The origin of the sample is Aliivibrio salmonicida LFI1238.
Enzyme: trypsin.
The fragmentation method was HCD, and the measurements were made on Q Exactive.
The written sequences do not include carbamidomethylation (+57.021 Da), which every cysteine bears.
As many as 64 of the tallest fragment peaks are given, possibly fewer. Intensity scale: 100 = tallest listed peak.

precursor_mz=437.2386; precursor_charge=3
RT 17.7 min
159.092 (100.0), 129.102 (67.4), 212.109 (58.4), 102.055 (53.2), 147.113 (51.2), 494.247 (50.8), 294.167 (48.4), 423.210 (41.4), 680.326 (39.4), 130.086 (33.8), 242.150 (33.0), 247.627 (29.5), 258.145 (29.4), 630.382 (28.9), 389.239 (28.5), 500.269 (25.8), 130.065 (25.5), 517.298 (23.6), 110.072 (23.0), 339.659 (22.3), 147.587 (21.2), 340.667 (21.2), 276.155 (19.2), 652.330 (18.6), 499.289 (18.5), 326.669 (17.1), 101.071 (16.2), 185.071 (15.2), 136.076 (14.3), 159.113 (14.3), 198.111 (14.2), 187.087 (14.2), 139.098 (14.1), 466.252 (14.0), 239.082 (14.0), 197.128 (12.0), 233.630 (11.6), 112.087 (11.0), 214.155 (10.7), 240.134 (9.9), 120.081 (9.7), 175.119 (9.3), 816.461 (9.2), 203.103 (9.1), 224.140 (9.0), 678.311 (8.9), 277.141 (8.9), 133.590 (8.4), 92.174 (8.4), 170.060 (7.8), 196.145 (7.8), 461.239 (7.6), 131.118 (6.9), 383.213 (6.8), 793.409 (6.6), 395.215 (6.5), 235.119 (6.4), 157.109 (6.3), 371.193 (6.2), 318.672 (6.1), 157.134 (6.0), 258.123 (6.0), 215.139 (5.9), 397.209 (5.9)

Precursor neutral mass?
1308.694 Da, where the mass equals 3 times (m/z − 1.00728).

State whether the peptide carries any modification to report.
Negative.

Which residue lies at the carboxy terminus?
Lysine, written K.

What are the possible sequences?
RHEAWIQLEK (confident)

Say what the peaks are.
147.113 [y1], 276.155 [y2], 389.239 [y3], 517.298 [y4], 630.382 [y5], 816.461 [y6], 294.167 [b2], 147.587 [b2++], 423.210 [b3], 212.109 [b3++], 494.247 [b4], 247.627 [b4++], 680.326 [b5], 340.667 [b5++], 793.409 [b6], 397.209 [b6++], 461.239 [b7++], 129.102 [y1-H2O], 130.086 [y1-NH3], 258.145 [y2-H2O], 499.289 [y4-H2O], 500.269 [y4-NH3], 277.141 [b2-NH3], 203.103 [b3-H2O++], 395.215 [a3], 466.252 [a4], 652.330 [a5], 214.155 [internal IQ-CO], 242.150 [internal IQ], 258.123 [internal AW], 371.193 [internal QLE], 101.071 [imm Q], 102.055 [imm E], 110.072 [imm H], 112.087 [imm R-NH3], 159.092 [imm W]

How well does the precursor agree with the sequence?
theoretical_mz=437.2386; error=+0.1 ppm.

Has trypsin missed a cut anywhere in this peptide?
1, on the C-terminal side of R1.